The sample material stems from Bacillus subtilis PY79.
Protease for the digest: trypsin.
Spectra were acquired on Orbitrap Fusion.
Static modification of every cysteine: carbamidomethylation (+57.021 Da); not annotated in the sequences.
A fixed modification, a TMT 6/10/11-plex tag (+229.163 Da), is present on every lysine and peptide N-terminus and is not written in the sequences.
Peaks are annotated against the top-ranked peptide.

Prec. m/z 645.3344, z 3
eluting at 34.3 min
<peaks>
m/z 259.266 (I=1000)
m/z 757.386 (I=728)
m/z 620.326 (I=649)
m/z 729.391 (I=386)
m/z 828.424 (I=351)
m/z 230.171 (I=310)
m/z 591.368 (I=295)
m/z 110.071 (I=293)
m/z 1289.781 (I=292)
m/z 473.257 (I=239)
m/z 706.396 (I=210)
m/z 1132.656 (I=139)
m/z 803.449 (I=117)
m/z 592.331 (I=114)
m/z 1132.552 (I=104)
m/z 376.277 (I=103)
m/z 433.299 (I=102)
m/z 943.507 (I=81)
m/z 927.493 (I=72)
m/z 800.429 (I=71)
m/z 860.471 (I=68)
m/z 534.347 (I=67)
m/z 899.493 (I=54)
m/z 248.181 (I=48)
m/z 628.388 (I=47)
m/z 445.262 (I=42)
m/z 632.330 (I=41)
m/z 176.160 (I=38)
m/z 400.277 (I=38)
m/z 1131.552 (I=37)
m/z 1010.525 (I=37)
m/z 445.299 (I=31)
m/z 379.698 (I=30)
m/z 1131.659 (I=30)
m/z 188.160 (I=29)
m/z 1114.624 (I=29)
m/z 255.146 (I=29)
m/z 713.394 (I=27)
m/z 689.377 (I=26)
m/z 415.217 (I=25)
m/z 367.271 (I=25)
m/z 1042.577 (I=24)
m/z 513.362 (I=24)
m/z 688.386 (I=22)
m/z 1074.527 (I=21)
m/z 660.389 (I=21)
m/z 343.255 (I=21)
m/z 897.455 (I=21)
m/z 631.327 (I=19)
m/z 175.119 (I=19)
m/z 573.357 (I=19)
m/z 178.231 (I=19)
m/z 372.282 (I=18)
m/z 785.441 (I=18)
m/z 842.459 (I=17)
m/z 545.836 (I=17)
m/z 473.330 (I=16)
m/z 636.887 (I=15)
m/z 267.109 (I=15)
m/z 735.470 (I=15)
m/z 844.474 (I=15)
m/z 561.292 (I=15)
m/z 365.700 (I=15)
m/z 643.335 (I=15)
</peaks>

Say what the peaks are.
376.28: y1 +K
433.30: y2 +G
534.35: y3 +T
591.37: y4 +G
706.40: y5 +N(deam)
803.45: y6 +P
860.47: y7 +G
473.26: b3 +GGE
620.33: b4 +F
757.39: b5 +H
828.42: b6 +A
927.49: b7 +V
1074.53: b8 +M(ox)
1131.55: b9 +G
573.36: y4-H2O
688.39: y5-H2O
785.44: y6-H2O
842.46: y7-H2O
943.51: y8-CH4SO
1042.58: y9-CH4SO
1010.53: b8-CH4SO
445.26: a3
592.33: a4
729.39: a5
800.43: a6
899.49: a7
110.07: H immonium
230.17: tag ion

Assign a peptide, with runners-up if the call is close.
#1 GGEFHAVM(ox)GPN(deam)GTGK - near certain

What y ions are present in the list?
y1, y2, y3, y4, y5, y6 and y7.

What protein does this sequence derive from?
Vegetative protein 296 (sufC, P80866), residues 30 to 44.